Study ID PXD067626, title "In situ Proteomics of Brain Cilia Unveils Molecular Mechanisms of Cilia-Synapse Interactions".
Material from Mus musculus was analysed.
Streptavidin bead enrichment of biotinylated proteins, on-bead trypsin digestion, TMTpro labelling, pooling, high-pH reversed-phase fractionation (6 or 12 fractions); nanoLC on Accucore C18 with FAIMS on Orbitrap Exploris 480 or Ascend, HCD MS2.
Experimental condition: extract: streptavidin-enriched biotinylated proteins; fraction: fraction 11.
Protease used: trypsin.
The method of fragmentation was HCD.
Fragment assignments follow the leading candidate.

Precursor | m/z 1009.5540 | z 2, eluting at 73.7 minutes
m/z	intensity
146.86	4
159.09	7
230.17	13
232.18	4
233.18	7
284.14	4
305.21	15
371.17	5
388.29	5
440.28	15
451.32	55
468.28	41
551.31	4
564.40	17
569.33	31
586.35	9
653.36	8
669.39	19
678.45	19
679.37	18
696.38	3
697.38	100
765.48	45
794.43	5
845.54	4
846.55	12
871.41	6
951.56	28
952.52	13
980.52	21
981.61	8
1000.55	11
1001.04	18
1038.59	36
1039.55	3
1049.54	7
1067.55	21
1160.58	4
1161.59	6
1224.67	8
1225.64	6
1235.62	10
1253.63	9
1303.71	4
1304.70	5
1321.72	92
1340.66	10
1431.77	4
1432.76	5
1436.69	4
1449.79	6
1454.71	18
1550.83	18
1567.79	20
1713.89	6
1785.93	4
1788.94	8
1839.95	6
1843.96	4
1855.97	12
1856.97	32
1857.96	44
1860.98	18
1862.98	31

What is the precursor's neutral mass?
Multiplying (m/z − 1.00728) by 2 gives a neutral mass of 2017.093 Da.

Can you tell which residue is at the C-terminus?
K, lysine.

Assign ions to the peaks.
697.38 b3 | 1321.72 y8 | 451.32 y1 | 765.48 y4 | 468.28 b1 | 1038.59 y6 | 569.33 b2 | 951.56 y5 | 980.52 b5 | 1067.55 b6 | 1567.79 b10 | 678.45 y3 | 669.39 a3 | 1454.71 b9 | 1001.04 precursor-NH3^2 | 1550.83 y10 | 679.37 b3-H2O | 564.40 y2 | 440.28 a1 | 305.21 whole tag | 952.52 a5 | 1000.55 precursor-H2O^2 | 1235.62 b7-H2O | 1340.66 b8 | 1253.63 b7 | 1224.67 y7 | 1049.54 b6-H2O | 159.09 imm W | 1449.79 y9 | 1225.64 a7 | 1432.76 y9-NH3 | 1304.70 y8-NH3 | 371.17 internal-PWS | 794.43 b4 | 284.14 internal-PW | 551.31 b2-H2O | 1303.71 y8-H2O | 1436.69 b9-H2O | 1431.77 y9-H2O | 1039.55 a6

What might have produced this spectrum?
1. (tmtpro)-YTQPWSWSNIK(tmtpro), confident

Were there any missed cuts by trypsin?
Missed cleavages: none.

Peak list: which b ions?
b1, b2, b3, b4, b5, b6, b7, b8, b9 and b10.

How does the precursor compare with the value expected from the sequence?
Since the calculated m/z is 1009.5532, the error works out to +0.8 ppm.

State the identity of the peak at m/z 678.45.
m/z 678.45 is y3: the last 3 residues (NIK), charge 1+.